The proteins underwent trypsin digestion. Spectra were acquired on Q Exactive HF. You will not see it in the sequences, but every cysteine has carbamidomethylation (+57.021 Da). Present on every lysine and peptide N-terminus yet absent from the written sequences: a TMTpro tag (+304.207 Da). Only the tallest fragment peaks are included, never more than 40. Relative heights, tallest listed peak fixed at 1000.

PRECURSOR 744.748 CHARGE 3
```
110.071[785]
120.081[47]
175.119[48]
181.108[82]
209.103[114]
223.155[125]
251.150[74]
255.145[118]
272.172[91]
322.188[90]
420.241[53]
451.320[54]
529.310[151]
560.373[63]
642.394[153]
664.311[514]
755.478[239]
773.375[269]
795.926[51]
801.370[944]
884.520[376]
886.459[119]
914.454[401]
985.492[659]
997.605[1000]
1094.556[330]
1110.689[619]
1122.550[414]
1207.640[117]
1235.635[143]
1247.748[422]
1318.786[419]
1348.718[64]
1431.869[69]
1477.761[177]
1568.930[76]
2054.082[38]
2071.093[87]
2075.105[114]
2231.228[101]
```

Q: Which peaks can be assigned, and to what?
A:
mz,ion
175.119,y1 +R
272.172,y2 +P
529.310,y5 +GSI
642.394,y6 +L
755.478,y7 +L
884.520,y8 +E
997.605,y9 +I
1110.689,y10 +I
1247.748,y11 +H
1318.786,y12 +A
1431.869,y13 +I
1568.930,y14 +H
420.241,b1 +D
664.311,b3 +ED
801.370,b4 +H
914.454,b5 +I
985.492,b6 +A
1122.550,b7 +H
1235.635,b8 +I
1348.718,b9 +I
1477.761,b10 +E
795.926,b11 2+ +L
255.145,y2-NH3
773.375,a4
886.459,a5
1094.556,a7
1207.640,a8
181.108,internal AH-CO
209.103,internal AH
223.155,internal HI-CO
251.150,internal HI
322.188,internal HIA
110.071,Imm-H

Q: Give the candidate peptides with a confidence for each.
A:
1. DEDHIAHIIELLGSIPR: confident

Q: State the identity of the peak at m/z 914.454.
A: Ion b5 is the peak at m/z 914.454: the first 5 residues (DEDHI), charge 1+.

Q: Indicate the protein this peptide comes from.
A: non-specific serine/threonine protein kinase (Srpk2, A0A8I6GM61), residues 754 to 770.

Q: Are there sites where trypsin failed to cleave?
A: Zero.